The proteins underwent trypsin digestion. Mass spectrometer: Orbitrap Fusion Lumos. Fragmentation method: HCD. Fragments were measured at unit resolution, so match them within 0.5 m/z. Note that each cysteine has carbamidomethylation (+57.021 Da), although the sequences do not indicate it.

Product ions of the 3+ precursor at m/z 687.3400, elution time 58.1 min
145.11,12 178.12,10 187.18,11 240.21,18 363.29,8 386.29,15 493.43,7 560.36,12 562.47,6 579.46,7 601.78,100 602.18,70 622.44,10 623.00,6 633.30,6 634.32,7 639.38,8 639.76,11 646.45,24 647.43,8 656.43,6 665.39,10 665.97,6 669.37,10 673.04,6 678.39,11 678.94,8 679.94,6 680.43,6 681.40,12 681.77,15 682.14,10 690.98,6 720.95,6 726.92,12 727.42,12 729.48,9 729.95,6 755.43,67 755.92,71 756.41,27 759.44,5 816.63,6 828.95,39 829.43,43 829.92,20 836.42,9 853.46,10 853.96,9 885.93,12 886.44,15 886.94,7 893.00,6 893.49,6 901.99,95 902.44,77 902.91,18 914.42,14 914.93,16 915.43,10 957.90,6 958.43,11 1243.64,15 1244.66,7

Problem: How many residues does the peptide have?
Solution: A total of 18 residues.

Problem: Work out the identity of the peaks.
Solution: 363.29 [y3 +SEK], 646.45 [y6 +PAD], 1243.64 [y11], 622.44 [y11²⁺], 690.98 [y12²⁺ +H], 759.44 [y13²⁺ +H], 853.46 [y15²⁺ +GM], 901.99 [y16²⁺ +P], 601.78 [y16³⁺], 958.43 [y17²⁺ +L], 639.76 [y17³⁺], 145.11 [b1 +[Carbamyl]-T], 680.43 [b6], 914.42 [b8 +HP], 386.29 [b10³⁺ +IQ], 240.21 [b2-H2O], 886.44 [a8], 681.40 [p-H2O³⁺], 647.43 [y6 iso1], 1244.66 [y11 iso1]

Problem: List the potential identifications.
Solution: [Carbamyl]-TLPGMHHPIQMKPADSEK [fairly high]

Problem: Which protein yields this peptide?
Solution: CUGBP Elav-like family member 2 (CELF2, O95319), residues 108 to 125.

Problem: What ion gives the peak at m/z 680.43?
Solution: m/z 680.43 = b6; the first 6 residues (TLPGMH), charge 1+.

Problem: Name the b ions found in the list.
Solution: b1, b6, b8 and b10.

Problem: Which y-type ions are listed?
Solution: y3, y6, y11, y12, y13, y15, y16 and y17.